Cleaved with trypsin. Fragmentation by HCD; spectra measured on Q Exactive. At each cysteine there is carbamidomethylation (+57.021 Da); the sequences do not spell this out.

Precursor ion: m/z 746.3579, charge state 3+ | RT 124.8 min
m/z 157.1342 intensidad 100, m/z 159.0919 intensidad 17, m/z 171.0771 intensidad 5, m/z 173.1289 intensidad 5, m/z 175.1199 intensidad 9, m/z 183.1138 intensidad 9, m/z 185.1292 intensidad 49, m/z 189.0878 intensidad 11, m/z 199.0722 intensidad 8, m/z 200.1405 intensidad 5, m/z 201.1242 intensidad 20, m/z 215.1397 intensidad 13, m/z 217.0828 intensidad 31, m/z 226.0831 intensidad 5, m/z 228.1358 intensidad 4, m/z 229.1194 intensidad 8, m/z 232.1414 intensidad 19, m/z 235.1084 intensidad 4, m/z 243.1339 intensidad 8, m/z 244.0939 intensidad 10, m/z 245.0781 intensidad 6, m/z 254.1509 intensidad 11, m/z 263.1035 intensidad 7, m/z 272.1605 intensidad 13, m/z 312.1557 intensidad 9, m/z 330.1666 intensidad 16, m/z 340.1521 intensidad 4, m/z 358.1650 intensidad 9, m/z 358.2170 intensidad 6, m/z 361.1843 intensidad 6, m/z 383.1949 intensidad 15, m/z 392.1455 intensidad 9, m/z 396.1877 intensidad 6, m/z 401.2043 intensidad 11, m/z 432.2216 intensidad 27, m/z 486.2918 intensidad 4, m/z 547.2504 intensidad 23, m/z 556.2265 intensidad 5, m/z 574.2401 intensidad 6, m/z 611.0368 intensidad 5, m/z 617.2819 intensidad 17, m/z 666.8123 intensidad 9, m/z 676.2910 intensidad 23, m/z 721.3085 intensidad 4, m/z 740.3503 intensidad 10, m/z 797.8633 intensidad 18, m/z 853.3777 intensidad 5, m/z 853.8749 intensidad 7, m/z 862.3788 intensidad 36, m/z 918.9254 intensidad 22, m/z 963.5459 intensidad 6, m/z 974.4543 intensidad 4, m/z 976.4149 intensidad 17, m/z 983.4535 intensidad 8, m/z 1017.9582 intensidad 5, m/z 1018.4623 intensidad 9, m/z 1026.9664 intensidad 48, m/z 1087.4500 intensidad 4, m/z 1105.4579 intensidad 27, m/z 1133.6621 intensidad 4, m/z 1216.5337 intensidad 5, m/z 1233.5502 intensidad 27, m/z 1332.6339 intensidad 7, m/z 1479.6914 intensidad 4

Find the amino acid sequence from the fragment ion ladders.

At charge 3+, a precursor m/z of 746.3579 gives a neutral mass of 2236.052 Da.

y series read C-terminus first; origin at water plus a proton (19.018):
y1 175.1199: +156.1021 = R
y2 232.1414: +57.0215 = G
y3 361.1843: +129.0429 = E
y4 432.2216: +71.0373 = A
y5 547.2504: +115.0288 = D
y6 676.2910: +129.0406 = E
y7 862.3788: +186.0878 = W
y8 976.4149: +114.0361 = N
y9 1105.4579: +129.0430 = E
y10 1233.5502: +128.0923 = K
y11 1332.6339: +99.0837 = V
y12 1479.6914: +147.0575 = F
From the final y ion to the full peptide (MH+): 757.37 = a stretch that the mass alone does not identify

Stepping through the b ions from the N-terminus, beginning from a proton (1.007):
b2 185.1292: +184.1219 = possibly A + L/I
b3 272.1605: +87.0313 = S
b4 401.2043: +129.0438 = E

Joining the ladders at b 401.2043 and y 1479.6914: 357.17 = a stretch that the mass alone does not identify

Result: [184.1219 Da]SE[357.17 Da]FVKENWEDAEGR, incomplete where a mass is shown.

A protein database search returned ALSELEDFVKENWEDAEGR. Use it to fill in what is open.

AL weighs 184.121, for the gap of 184.1219.
LED weighs 357.154, for the gap of 357.17.
Total: 2236.028 Da calculated, 2236.052 Da from the precursor.

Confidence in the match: firm
Ion assignments: 157.1342 (a2), 159.0919 (W immonium), 173.1289 (int(LS-28)), 175.1199 (y1), 183.1138 (int(LS-18)), 185.1292 (b2), 189.0878 (int(SE-28)), 199.0722 (int(SE-18)), 201.1242 (int(LS)), 215.1397 (int(EL-28)), 217.0828 (int(SE)), 226.0831 (int(EN-18)), 232.1414 (y2), 235.1084 (int(DF-28)), 243.1339 (int(EL)), 244.0939 (int(EN)), 245.0781 (int(ED)), 254.1509 (b3-18), 263.1035 (int(DF)), 272.1605 (b3), 312.1557 (int(LSE-18)), 330.1666 (int(LSE)), 340.1521 (int(LED-18)), 358.1650 (int(LED)), 361.1843 (y3), 383.1949 (b4-18), 392.1455 (int(EDF)), 401.2043 (b4), 432.2216 (y4), 547.2504 (y5), 617.2819 (y10^2), 666.8123 (y11^2), 676.2910 (y6), 740.3503 (y12^2), 797.8633 (y13^2), 853.3777 (y14-18^2), 853.8749 (y14-17^2), 862.3788 (y7), 918.9254 (y15^2), 974.4543 (y16-18^2), 976.4149 (y8), 983.4535 (y16^2), 1017.9582 (y17-18^2), 1018.4623 (y17-17^2), 1026.9664 (y17^2), 1087.4500 (y9-18), 1105.4579 (y9), 1216.5337 (y10-17), 1233.5502 (y10), 1332.6339 (y11), 1479.6914 (y12)